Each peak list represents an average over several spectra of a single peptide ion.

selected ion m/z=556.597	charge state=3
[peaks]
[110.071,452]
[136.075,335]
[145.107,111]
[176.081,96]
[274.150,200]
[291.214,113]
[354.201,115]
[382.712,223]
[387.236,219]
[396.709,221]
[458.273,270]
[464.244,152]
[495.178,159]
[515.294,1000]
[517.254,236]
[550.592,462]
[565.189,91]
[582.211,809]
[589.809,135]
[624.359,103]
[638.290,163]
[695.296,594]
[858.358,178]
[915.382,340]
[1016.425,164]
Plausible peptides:
  [+144.1021]-ELAGHTGYLSC[+57.0215]C[+57.0215]R 99%
Molecular formula: C66[13C]3H110N21[15N]O22S2
Bonds covered: 10 of 12
Annotated peaks: [(515.294, "b4"), (582.211, "y4"), (695.296, "y5"), (550.592, "parent-H2O^3"), (110.071, "H immonium"), (915.382, "y7"), (136.075, "Y immonium"), (458.273, "b3"), (396.709, "b7-H2O^2"), (387.236, "b2"), (274.150, "b1"), (858.358, "y6"), (1016.425, "y8"), (495.178, "y3"), (145.107, "tag ion"), (565.189, "y4-NH3")]

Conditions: Sample: Plasmodium falciparum. Spectra were acquired by HCD fragmentation.